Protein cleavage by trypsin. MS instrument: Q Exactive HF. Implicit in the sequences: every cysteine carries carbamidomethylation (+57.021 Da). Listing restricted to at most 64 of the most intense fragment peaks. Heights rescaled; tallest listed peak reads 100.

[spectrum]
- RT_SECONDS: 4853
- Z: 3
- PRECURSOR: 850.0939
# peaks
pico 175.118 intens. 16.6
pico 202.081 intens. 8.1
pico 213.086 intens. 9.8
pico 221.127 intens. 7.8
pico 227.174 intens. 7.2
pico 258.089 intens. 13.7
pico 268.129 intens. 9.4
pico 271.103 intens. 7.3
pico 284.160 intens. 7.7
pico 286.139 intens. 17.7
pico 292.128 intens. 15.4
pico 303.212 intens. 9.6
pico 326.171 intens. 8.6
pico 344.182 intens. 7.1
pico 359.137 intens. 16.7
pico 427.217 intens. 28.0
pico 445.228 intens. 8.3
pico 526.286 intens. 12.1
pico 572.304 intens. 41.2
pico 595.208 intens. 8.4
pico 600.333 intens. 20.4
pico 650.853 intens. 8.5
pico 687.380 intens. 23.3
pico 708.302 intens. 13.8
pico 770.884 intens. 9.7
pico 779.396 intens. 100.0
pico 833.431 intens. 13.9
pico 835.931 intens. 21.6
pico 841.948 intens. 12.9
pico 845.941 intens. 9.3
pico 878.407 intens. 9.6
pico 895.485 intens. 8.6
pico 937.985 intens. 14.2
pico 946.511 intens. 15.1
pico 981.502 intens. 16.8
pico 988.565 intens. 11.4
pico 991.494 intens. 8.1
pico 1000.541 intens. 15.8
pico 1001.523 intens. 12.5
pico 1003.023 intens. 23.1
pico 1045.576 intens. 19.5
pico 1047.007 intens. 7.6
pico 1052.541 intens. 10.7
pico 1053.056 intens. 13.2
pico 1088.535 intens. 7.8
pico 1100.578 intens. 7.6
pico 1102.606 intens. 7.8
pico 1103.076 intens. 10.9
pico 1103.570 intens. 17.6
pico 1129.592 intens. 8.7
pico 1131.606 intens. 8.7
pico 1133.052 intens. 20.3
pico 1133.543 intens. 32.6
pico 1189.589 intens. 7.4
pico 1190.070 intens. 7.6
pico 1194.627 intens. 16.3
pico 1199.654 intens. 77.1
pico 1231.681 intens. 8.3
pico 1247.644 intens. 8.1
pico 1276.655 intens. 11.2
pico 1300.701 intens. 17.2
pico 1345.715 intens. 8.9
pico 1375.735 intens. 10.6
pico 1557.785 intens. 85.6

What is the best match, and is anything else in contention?
#1 VAIGDMSGFLPCTPNGCIELIKR: almost certain

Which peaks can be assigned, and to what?
175.118: y1+; 227.174: internal LI; 258.089: internal PC; 286.139: internal IGD; 292.128: internal SGF; 303.212: y2+; 359.137: internal PCT; 600.333: y10++; 650.853: y11++; 770.884: y13-NH3++; 779.396: y13++; 835.931: y14++; 878.407: b9+; 937.985: y16++; 981.502: y17++; 988.565: y8+; 991.494: b10+; 1047.007: y18++; 1088.535: b11+; 1102.606: y9+; 1133.052: y20++; 1189.589: y21++; 1199.654: y10+; 1300.701: y11+; 1557.785: y13+